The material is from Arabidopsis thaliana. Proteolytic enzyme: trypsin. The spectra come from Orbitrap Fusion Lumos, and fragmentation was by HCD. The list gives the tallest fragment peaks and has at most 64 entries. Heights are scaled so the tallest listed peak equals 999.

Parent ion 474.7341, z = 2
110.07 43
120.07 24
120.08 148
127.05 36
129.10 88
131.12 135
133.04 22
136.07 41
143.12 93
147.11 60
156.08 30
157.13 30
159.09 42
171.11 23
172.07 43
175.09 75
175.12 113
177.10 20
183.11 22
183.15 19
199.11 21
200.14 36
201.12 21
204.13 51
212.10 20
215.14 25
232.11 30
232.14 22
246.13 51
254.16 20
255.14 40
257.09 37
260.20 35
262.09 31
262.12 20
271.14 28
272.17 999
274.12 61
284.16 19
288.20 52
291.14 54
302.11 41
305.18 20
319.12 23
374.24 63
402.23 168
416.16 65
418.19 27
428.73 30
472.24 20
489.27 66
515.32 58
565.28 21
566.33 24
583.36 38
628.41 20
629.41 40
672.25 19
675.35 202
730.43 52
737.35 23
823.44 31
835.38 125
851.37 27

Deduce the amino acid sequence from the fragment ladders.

The precursor at m/z 474.7341, charge 2+, has a neutral mass of 947.454 Da.

From the C-terminus, the y series, with water plus one proton (19.018) as its origin:
y1 147.11: +128.09 = K
y2 260.20: +113.09 = L/I
y3 374.24: +114.04 = N
y4 489.27: +115.03 = D
y5 675.35: +186.08 = W
y6 835.38: +160.03 = C(+57.02)
Delta (MH+ - last y): 113.08 = L/I

Sequence matched: LC[Carbamidomethyl]WDNLK (theoretical mass 947.453 Da). These steps cannot tell L from I.

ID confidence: very strong
Identified fragments: 129.10 (y1-H2O) | 133.04 (imm C(cam)) | 147.11 (y1) | 159.09 (imm W) | 246.13 (a2) | 260.20 (y2) | 274.12 (b2) | 374.24 (y3) | 418.19 (y6++) | 472.24 (y4-NH3) | 489.27 (y4) | 672.25 (b5-NH3) | 675.35 (y5) | 835.38 (y6)